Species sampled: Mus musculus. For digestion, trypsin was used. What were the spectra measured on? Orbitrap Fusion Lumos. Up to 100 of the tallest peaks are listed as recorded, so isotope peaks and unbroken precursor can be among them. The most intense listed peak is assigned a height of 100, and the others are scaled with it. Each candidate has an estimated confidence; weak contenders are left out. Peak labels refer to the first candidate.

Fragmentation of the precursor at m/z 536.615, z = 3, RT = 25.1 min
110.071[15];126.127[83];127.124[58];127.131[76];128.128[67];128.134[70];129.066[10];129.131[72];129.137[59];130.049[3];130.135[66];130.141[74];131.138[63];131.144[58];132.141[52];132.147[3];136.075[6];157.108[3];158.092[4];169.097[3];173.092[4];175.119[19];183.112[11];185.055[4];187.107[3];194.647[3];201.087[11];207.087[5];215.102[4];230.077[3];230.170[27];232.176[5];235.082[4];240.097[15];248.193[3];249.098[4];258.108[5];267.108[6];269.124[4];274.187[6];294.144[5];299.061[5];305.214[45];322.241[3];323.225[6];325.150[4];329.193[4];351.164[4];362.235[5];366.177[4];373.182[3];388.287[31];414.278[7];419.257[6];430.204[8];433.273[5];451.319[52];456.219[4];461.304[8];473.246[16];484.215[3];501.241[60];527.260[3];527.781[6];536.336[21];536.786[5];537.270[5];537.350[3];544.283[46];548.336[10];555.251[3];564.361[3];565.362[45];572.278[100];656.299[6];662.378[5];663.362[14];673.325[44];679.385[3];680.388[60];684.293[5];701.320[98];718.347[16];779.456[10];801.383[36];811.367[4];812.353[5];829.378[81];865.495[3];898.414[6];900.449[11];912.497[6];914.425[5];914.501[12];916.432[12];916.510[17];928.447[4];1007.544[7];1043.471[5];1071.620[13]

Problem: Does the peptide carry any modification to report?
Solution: Yes, as follows: a TMTpro tag on K12.

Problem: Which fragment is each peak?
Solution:
| m/z | ion |
|---|---|
| 451.319 | y1 +K[TMTpro] |
| 565.362 | y2 +N |
| 680.388 | y3 +D |
| 779.456 | y4 +V |
| 373.182 | b3 +RES |
| 430.204 | b4 +G |
| 501.241 | b5 +A |
| 572.278 | b6 +A |
| 701.320 | b7 +E |
| 351.164 | b7++ |
| 829.378 | b8 +Q |
| 928.447 | b9 +V |
| 1043.471 | b10 +D |
| 548.336 | y2-NH3 |
| 662.378 | y3-H2O |
| 663.362 | y3-NH3 |
| 269.124 | b2-NH3 |
| 484.215 | b5-NH3 |
| 555.251 | b6-NH3 |
| 684.293 | b7-NH3 |
| 811.367 | b8-H2O |
| 812.353 | b8-NH3 |
| 473.246 | a5 |
| 544.283 | a6 |
| 673.325 | a7 |
| 801.383 | a8 |
| 900.449 | a9 |
| 129.066 | GA internal |
| 173.092 | AE-CO internal |
| 187.107 | VD-CO internal |
| 201.087 | AE internal |
| 215.102 | VD internal |
| 230.077 | DN internal |
| 240.097 | EQ-H2O internal |
| 258.108 | EQ internal |
| 305.214 | whole tag |
| 126.127 | reporter |
| 127.124 | reporter |
| 127.131 | reporter |
| 128.128 | reporter |
| 128.134 | reporter |
| 129.131 | reporter |
| 129.137 | reporter |
| 130.135 | reporter |
| 130.141 | reporter |
| 131.138 | reporter |
| 131.144 | reporter |
| 132.141 | reporter |
| 132.147 | reporter |

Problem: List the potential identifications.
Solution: RESGAAEQVDNK[TMTpro] (near certain)

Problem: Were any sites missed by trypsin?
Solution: 1, on the C-terminal side of R1.

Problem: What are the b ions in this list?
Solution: b3, b4, b5, b6, b7, b8, b9 and b10.